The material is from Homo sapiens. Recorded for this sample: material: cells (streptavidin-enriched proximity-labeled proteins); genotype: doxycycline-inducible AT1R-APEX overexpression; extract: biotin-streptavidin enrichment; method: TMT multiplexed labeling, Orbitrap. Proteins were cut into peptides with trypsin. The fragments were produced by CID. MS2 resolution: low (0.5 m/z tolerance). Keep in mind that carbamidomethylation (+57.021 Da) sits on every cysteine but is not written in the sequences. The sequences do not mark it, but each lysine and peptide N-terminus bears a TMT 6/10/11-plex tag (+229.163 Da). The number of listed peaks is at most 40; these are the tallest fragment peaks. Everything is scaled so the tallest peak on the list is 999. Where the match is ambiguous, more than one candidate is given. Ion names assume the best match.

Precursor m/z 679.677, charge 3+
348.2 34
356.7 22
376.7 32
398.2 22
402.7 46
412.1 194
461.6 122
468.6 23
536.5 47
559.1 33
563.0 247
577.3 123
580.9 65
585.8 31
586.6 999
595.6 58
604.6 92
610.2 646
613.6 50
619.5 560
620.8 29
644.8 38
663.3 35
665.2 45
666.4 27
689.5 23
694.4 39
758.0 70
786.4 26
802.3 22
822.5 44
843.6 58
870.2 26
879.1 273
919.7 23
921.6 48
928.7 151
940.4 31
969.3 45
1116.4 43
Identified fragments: b5 2+ = 412.1; b6 2+ = 461.6; b13 3+ or b8 2+ = 563.0; b3-H2O = 577.3; b14 3+ = 586.6; b15 3+ = 619.5; b9 2+ = 620.8; b10 2+ = 689.5; b4 = 694.4; b11 2+ = 758.0; b5 = 822.5; b13 2+ = 843.6; b14 2+ = 879.1; b6 = 921.6; b15 2+ = 928.7; y9 = 969.3; y10 = 1116.4
Possible identities:
1. HVEVQVFGDHHGNAVY: 0.99
Modifications: only the fixed ones
Elemental formula: C89[13C]4H134N25[15N]O26
Calculated mass: 2036.0067 Da
Explained intensity: 68%
Bonds covered: 10 of 15
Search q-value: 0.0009
Protein match: Methylcrotonoyl-CoA carboxylase subunit alpha, mitochondrial (MCCC1, Q96RQ3)
Organism: Homo sapiens
Peptide ends: one end was not made by the enzyme
Order taken from the database: H1-V4, G8-D9, G12-N13